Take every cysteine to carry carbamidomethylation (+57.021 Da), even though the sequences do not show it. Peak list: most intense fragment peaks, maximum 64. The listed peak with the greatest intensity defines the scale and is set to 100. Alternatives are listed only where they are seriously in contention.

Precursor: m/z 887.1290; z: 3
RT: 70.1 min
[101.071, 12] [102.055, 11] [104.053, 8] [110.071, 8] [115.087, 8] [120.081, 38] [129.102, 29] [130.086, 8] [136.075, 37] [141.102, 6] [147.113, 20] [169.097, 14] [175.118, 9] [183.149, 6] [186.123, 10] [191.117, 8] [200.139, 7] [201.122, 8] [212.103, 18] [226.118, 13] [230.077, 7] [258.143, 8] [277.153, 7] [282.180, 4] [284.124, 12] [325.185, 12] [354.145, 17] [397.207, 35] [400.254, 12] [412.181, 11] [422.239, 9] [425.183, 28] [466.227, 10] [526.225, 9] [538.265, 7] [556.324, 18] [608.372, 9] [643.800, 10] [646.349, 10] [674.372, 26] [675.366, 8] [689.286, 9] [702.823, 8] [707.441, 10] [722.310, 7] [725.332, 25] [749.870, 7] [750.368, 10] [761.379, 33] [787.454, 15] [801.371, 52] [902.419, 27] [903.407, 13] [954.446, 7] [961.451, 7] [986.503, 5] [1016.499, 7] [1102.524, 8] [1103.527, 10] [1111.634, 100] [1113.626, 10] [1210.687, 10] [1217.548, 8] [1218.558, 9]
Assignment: FAGKELDPQADNYVPNLLGLVEEK - high
Formula: C120H187N29O39; Calculated monoisotopic mass: 2658.3541 Da; Mass error: +4.2 ppm; Share of listed intensity explained: 50%; Bond coverage: 9 of 23; Protein's organism: Homo sapiens; Neutral mass: 2658.365 Da; Order not shown by the fragments: F1-L6, P8-Q9, A10-N12, P15-L17, G19-E23
Peaks accounted for: [(1111.634, "y10"), (120.081, "F immonium"), (136.075, "Y immonium"), (761.379, "b7"), (129.102, "y1-H2O"), (674.372, "y6"), (725.332, "b13²⁺"), (147.113, "y1"), (556.324, "y10²⁺"), (787.454, "y7"), (325.185, "PNL internal"), (101.071, "Q immonium"), (102.055, "E immonium"), (412.181, "DPQA internal"), (643.800, "b12²⁺"), (1210.687, "y11"), (646.349, "b6"), (689.286, "PQADNY internal"), (608.372, "PNLLGL internal"), (526.225, "PQADN internal"), (130.086, "y1-NH3"), (191.117, "a2"), (258.143, "y2-H2O"), (986.503, "b9")]

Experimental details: The material is from Homo sapiens. Peptides were produced with trypsin as the protease. Ions fragmented via HCD.